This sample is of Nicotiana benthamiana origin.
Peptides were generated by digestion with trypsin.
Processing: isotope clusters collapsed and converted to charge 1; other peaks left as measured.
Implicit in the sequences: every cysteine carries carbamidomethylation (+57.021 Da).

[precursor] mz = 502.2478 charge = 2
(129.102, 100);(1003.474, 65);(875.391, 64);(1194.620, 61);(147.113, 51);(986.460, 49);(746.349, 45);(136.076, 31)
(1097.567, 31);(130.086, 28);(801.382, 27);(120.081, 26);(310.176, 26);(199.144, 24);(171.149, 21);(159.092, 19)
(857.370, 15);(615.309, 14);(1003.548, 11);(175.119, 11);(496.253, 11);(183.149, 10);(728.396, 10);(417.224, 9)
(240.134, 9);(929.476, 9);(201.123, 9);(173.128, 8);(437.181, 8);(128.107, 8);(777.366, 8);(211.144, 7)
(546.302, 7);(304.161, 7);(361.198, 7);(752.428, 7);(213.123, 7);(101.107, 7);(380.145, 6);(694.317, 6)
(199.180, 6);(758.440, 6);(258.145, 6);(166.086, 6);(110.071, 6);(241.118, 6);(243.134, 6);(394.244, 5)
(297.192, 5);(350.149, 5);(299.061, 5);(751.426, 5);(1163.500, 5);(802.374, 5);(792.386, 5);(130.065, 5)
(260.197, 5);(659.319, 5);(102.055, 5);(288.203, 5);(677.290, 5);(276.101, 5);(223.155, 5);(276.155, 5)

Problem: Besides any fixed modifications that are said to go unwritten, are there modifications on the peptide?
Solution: Modifications to report: none.

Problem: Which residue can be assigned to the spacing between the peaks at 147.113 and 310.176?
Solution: The gap is 163.063, which matches tyrosine (Y), residue mass 163.063.

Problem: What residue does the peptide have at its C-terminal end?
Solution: Lysine, i.e. K.

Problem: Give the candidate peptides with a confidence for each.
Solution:
1. KESYWYK	very high, 99%

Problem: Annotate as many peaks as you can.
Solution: a1 = 101.107 | immonium E = 102.055 | y1-H2O = 129.102 | y1-NH3 = 130.086 | immonium Y = 136.076 | y1 = 147.113 | immonium W = 159.092 | b2-H2O = 240.134 | b2-NH3 = 241.118 | b2 = 258.145 | y2 = 310.176 | int(ESY) = 380.145 | int(SYW) = 437.181 | y3 = 496.253 | y4 = 659.319 | b5-NH3 = 677.290 | b5 = 694.317 | y5 = 746.349 | y6 = 875.391